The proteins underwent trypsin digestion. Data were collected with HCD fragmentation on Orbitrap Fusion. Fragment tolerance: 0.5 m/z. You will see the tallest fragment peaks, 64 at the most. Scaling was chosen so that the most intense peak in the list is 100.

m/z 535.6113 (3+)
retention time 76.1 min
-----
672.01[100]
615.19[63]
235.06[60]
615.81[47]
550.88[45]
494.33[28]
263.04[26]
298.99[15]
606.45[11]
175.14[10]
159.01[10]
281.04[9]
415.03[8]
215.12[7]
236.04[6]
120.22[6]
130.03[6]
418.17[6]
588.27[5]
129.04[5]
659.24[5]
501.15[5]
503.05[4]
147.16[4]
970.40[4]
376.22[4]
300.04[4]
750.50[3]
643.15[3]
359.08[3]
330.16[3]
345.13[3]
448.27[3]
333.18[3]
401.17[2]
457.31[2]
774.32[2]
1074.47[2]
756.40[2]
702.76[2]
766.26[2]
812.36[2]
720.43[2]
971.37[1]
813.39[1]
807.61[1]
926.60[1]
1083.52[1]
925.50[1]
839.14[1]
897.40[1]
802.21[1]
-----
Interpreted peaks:
y1 +R: 175.14
y3 +WG: 418.17
y5 +GL: 588.27
y6 +A: 659.24
y7 +D: 774.32
y9²⁺ +GR: 494.33
y10²⁺ +I: 550.88
y11²⁺ +E: 615.19
y12²⁺ +I: 672.01
b2 +DF: 263.04
b3 +I: 376.22
b10: 1074.47
y2-NH3: 215.12
y3-NH3: 401.17
y7-H2O: 756.40
y9-NH3: 970.40
y11-H2O²⁺: 606.45
a2: 235.06
W immonium: 159.01
y9-NH3 13C: 971.37
Match: DFIEIGRDAGLWGR
Reliability: 99%
Modified residues: none; Molecular formula: C72H109N21O21; Precursor error: +0.9 ppm; Intensity explained: 71%; Bonds covered: 10 of 13; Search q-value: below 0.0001; Order taken from the database: D1-F2, G6-R7, W12-G13